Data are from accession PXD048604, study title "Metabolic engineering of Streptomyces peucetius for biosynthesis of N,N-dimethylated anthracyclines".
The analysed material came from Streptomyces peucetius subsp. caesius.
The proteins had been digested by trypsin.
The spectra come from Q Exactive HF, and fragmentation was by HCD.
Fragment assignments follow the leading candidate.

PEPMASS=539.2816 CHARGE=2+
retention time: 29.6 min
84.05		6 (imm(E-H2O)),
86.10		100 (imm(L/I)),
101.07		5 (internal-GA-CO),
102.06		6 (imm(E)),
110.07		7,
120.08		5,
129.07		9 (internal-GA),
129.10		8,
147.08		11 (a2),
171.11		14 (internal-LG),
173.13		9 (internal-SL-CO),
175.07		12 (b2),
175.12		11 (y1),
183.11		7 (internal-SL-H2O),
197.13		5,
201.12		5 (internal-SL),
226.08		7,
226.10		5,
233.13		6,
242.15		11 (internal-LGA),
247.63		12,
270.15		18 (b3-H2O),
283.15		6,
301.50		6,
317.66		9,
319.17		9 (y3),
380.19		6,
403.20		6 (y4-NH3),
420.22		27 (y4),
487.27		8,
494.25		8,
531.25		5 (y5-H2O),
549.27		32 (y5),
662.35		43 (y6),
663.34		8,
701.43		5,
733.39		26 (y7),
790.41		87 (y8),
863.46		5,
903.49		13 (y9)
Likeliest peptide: SSLGALETGSR
Chance of being right: 99%
Elemental formula: C43H76N14O18 | Calculated monoisotopic mass: 1076.5462 Da | Precursor mass error: +2.3 ppm | Matched intensity: 81% | Measured neutral mass: 1076.549 Da | Stretches of unproven order: G9-S10